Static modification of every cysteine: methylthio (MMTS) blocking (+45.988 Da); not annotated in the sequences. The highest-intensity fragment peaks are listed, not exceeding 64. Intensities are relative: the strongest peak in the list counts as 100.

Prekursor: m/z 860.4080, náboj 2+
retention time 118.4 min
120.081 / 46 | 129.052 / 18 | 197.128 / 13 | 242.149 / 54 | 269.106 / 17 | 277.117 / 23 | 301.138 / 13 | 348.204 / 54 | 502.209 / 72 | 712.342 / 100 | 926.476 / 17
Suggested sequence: GAIFEEM(ox)LTPLHMSQ [probable]
Elemental formula: C75H118N18O24S2 | Precursor mass error: +0.4 ppm | Intensity explained: 90% | Protein match: BTB/POZ domain-containing protein KCTD9 (KCTD9, Q7L273) | Protein positions: 372-386 | Measured neutral mass: 1718.801 Da | Order not fixed by the main ion series: G1-I3, F4-M7, L8-T9, P10-L11, H12-Q15
Fragment assignments:
- y4, 502.209
- y6, 712.342
- y8, 926.476
- b3, 242.149
- internal HM, 269.106
- internal FE, 277.117
- internal PLH, 348.204
- immonium F, 120.081

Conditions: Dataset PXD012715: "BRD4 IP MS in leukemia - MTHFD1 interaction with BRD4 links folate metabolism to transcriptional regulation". Source species: Homo sapiens. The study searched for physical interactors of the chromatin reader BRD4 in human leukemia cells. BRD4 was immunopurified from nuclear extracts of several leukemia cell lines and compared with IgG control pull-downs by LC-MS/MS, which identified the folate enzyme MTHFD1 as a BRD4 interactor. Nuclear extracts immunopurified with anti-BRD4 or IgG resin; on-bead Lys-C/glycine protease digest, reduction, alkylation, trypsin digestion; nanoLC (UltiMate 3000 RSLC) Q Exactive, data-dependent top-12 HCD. Digestion: trypsin. MS instrument: Q Exactive | fragmentation: HCD.